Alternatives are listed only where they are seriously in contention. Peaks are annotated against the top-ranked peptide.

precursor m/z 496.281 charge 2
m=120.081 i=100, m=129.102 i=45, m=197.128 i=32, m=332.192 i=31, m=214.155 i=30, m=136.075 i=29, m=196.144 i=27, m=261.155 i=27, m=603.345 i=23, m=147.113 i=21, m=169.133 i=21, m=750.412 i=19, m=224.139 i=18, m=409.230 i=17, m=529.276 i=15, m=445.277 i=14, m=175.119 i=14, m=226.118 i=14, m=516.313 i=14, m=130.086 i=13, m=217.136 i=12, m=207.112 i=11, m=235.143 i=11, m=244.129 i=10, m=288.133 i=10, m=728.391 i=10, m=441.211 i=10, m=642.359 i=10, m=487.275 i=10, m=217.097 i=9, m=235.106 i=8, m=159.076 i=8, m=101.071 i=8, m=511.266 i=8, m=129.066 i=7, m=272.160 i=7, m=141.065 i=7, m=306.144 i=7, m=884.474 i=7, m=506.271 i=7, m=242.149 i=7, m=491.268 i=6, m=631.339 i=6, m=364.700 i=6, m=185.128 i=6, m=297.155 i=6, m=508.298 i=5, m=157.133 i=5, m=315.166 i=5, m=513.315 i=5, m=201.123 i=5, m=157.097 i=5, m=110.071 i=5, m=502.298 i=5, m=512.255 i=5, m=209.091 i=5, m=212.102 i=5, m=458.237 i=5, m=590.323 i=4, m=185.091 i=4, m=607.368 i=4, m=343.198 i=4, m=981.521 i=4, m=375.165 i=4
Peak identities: 147.113 is y1 | 261.155 is y2 | 332.192 is y3 | 445.277 is y4 | 516.313 is y5 | 603.345 is y6 | 750.412 is y7 | 242.149 is b2 | 129.102 is y1-H2O | 130.086 is y1-NH3 | 244.129 is y2-NH3 | 315.166 is y3-NH3 | 224.139 is b2-H2O | 458.237 is b4-H2O | 529.276 is b5-H2O | 642.359 is b6-H2O | 101.071 is a1 | 214.155 is a2 | 487.275 is parent-H2O^2 | 141.065 is int. SA-H2O | 157.133 is int. AI-CO | 159.076 is int. SA | 185.128 is int. AI | 207.112 is int. FS-CO | 217.097 is int. FS-H2O | 235.106 is int. FS | 272.160 is int. SAI | 288.133 is int. FSA-H2O | 306.144 is int. FSA | 343.198 is int. SAIA | 120.081 is immonium F
First choice: QLFSAIANK, 99%
Modifications: none
Molecular formula: C45H74N12O13
Calculated monoisotopic mass: 990.5498 Da
Share of listed intensity explained: 62%
Bonds covered: 7 of 8
Peptide ends: one end was not made by the enzyme

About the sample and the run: The sample was prepared from Drosophila melanogaster. For digestion, trypsin was used. Precursors were fragmented using HCD; instrument: Q Exactive.